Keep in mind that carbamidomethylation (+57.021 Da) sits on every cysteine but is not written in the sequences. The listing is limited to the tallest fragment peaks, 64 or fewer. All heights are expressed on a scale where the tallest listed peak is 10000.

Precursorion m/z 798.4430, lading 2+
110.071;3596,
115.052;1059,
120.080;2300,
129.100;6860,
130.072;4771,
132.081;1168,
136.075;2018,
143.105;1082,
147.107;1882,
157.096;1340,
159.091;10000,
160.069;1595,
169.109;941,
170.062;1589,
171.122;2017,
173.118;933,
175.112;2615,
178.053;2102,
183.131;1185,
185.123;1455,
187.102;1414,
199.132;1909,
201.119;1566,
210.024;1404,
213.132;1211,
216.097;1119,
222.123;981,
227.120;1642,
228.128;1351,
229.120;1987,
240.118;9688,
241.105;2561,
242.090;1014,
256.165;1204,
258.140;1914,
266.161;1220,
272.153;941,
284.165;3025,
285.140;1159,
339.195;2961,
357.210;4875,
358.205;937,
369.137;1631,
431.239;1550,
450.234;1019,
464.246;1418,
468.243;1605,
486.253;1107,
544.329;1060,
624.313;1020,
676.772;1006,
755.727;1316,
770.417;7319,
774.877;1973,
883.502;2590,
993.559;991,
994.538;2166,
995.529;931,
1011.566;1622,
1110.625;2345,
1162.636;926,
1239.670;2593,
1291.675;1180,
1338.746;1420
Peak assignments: 431.239 [y3+], 544.329 [y4+], 770.417 [y6+], 883.502 [y7+], 1011.566 [y8+], 1110.625 [y9+], 1239.670 [y10+], 1338.746 [y11+], 357.210 [b3+], 486.253 [b4+], 266.161 [y2-H2O+], 993.559 [y8-H2O+], 994.538 [y8-NH3+], 468.243 [b4-H2O+], 624.313 [int(PELFH)], 110.071 [imm(H)], 120.080 [imm(F)]
Leading candidate: EKVEVQLPELFHK (99%)
Formula: C74H118N18O21 | Monoisotopic mass: 1594.8719 Da | Intensity explained: 29% | Bonds covered: 8 of 12 | Neutral mass: 1594.871 Da | Order taken from the database: E1-K2, P8-E9, F11-K13

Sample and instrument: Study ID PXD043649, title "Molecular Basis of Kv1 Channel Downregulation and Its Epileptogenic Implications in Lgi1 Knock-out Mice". The sample under study is from Mus musculus. Conditions of this sample: extract: anti-Kv1.2 immunoprecipitate (CHAPS-solubilised). The sample was digested using trypsin. Analysis was carried out on Q Exactive.